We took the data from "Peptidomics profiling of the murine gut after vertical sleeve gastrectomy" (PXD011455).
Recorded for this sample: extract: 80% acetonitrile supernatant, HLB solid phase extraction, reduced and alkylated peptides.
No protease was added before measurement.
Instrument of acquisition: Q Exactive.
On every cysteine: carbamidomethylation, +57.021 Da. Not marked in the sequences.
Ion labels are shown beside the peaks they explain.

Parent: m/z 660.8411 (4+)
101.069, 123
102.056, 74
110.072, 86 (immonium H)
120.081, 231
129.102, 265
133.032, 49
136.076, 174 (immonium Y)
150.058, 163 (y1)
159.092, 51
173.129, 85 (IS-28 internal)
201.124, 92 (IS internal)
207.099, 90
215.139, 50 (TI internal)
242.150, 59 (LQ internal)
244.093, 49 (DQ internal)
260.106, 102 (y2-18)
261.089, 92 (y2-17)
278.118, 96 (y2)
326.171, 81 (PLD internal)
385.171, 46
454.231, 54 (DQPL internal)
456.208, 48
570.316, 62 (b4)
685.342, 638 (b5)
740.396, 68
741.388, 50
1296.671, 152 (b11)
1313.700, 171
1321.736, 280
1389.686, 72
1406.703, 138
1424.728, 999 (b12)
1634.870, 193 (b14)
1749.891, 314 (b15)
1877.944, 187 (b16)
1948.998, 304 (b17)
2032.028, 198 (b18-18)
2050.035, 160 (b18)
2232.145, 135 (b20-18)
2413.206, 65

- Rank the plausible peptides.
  {"RHLYDPKLGTDQPLDQATISLQM": "99%"}

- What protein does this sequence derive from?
  Calponin-1 (Cnn1, Q08091), residues 186 to 208.